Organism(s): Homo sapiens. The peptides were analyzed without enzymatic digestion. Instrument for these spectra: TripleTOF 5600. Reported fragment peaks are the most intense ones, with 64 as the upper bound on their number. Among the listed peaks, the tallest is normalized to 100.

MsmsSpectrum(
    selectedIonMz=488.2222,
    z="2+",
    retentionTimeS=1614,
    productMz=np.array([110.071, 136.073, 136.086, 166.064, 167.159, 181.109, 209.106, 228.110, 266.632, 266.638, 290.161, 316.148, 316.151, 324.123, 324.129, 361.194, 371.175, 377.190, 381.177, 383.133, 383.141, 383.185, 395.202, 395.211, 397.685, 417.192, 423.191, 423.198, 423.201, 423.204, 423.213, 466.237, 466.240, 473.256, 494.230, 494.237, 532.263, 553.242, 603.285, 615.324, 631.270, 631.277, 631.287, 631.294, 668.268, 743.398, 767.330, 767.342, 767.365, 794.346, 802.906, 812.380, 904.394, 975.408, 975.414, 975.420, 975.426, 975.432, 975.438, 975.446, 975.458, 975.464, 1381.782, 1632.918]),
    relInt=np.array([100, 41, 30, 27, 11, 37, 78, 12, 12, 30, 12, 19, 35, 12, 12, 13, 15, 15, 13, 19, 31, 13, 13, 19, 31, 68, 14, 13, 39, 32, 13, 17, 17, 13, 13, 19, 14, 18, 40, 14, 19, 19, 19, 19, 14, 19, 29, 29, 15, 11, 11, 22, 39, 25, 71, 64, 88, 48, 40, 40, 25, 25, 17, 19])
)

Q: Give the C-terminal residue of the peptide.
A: Residue: tyrosine (Y).

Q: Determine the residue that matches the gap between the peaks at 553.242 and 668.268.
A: The separation is 115.026, consistent with aspartate (D) at residue mass 115.027.

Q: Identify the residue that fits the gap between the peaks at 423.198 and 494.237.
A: The spacing comes out at 71.039. That corresponds to alanine (A), residue mass 71.037.

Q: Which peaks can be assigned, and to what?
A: {"553.24": "y4", "668.27": "y5", "767.33": "y6", "904.39": "y7", "209.11": "b2", "423.20": "b4", "494.24": "b5", "631.29": "b6", "316.15": "b6++", "794.35": "b7", "397.69": "b7++", "290.16": "b3-H2O", "181.11": "a2", "395.20": "a4", "466.24": "a5", "975.43": "precursor", "324.13": "DAH internal", "110.07": "imm. H", "136.07": "imm. Y"}

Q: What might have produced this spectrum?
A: AHVDAHYY, 99%

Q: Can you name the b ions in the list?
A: b2, b4, b5, b6 and b7.

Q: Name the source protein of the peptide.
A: Adenosine kinase (ADK, P55263), residues 123 to 130.

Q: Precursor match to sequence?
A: The calculated value is m/z 488.2196, and the resulting error is +5.3 ppm.